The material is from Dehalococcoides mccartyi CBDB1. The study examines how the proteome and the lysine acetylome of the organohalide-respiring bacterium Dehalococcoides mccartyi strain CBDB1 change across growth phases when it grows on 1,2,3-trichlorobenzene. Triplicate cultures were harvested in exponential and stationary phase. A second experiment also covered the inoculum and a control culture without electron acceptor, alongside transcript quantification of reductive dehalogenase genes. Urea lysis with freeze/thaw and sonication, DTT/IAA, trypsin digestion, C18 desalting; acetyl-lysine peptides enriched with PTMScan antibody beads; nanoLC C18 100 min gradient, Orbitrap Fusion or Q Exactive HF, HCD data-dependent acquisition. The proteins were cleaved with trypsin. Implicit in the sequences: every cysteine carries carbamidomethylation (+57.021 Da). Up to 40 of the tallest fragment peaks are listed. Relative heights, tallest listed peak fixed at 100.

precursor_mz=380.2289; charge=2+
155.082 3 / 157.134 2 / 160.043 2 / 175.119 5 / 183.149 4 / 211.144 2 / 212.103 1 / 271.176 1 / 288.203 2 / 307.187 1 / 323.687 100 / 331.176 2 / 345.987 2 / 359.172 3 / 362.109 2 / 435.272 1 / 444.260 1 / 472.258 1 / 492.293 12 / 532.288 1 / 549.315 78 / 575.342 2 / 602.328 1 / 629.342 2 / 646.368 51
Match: IPGGFIR [99%]
PTMs: none; Molecular formula: C36H58N10O8; Calculated mass: 758.4439 Da; Intensity explained: 95%; Backbone bonds with an ion: 6 of 6; From protein: Polyribonucleotide nucleotidyltransferase (pnp, Q3ZXV6); Position in protein: 73-79; Taxon: Dehalococcoides mccartyi; Measured neutral mass: 758.443 Da; Stretches of unproven order: none
Peak identities: 155.082 is PG internal | 175.119 is y1 | 183.149 is a2 | 211.144 is b2 | 212.103 is PGG internal | 271.176 is y2-NH3 | 288.203 is y2 | 323.687 is y6^2+ | 359.172 is PGGF internal | 435.272 is y3 | 444.260 is a5 | 472.258 is b5 | 492.293 is y4 | 532.288 is y5-NH3 | 549.315 is y5 | 629.342 is y6-NH3 | 646.368 is y6